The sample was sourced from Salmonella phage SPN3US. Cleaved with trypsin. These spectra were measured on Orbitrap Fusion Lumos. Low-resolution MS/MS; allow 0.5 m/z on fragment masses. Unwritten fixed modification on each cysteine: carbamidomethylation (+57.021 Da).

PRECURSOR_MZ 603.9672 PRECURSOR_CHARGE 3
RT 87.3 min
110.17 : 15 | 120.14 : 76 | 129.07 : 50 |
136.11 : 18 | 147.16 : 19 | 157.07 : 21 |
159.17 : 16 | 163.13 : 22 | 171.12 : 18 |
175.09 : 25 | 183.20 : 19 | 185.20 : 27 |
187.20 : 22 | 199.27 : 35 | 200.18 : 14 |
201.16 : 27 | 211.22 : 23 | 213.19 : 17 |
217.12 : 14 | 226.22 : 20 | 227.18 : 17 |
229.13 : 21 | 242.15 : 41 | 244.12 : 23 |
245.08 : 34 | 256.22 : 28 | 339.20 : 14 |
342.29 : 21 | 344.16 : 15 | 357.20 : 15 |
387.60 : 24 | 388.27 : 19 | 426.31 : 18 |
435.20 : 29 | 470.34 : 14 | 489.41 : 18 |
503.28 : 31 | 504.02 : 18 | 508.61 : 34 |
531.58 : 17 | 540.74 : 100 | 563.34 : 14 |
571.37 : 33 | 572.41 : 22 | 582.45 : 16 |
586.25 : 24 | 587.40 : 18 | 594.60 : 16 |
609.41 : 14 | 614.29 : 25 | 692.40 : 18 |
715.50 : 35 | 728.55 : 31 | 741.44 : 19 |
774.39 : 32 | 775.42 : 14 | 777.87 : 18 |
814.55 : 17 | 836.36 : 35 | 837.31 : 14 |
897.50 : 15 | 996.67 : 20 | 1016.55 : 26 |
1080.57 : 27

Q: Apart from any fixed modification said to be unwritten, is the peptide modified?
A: Yes, as follows: oxidation on M9.

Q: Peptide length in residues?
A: It has 16 residues.

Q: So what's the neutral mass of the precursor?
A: Computed: 1808.880 Da. Method: (m/z − 1.00728) × 3.

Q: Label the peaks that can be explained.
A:
y1+	175.09
y3+	435.20
y4+	563.34
y5+	692.40
y7+	836.36
y9+	1080.57
y9++	540.74
y10++	614.29
y12++	728.55
b2+	129.07
b3+	242.15
b5+	470.34
y1-H2O+	157.07
F immonium	120.14
Y immonium	136.11
y7+ isotope	837.31

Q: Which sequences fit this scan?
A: GALLDLFPM[Oxidation]GSEQPYR (confidence 0.99)

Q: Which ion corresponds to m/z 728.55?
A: Assignment for m/z 728.55: y12++, i.e. the last 12 residues (DLFPMGSEQPYR), charge 2+.